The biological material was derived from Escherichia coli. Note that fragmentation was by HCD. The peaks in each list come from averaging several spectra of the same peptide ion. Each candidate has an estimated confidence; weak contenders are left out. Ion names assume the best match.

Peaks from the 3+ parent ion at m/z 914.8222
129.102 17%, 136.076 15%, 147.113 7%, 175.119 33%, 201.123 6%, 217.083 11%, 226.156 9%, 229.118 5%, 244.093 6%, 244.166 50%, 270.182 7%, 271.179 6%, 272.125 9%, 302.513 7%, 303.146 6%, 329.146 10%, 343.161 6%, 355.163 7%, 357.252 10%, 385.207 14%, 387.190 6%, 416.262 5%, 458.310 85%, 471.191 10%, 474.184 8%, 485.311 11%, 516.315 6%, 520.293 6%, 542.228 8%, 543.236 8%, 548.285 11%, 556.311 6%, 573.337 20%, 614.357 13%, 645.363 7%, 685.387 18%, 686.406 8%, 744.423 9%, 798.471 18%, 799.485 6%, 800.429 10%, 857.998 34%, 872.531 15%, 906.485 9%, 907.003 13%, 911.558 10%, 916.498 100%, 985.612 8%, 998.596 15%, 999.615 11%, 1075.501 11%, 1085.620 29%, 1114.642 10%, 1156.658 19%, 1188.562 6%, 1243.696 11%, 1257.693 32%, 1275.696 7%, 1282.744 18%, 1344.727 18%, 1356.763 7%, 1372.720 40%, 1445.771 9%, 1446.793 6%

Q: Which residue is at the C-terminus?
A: Lysine (K).

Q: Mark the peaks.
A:
y1 147.113
y2 244.166
y3 357.252
y4 485.311
y5 614.357
y6 685.387
y7 798.471
y8 911.558
y9 998.596
y10 1085.620
y11 1156.658
y12 1257.693
y13 1344.727
y14 1445.771
y1-H2O 129.102
y2-H2O 226.156
y18-H2O^2 906.485
y18-NH3^2 907.003
b4-NH3 355.163
int LGV 270.182
int GVD 272.125
int AEQ 329.146
int LGVD 385.207
y7+i 799.485
y9+i 999.615
y14+i 1446.793

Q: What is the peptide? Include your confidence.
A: NAVSDLGQKLGVDTSTASSLLAEQLPK
Posterior probability: 0.99

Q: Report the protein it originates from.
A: Uncharacterized protein YidB (yidB, P09996), residues 73 to 99.

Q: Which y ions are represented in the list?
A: y1, y2, y3, y4, y5, y6, y7, y8, y9, y10, y11, y12, y13 and y14.

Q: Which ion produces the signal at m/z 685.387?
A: The annotation at m/z 685.387 is y6, which stands for the last 6 residues (AEQLPK), charge 1+.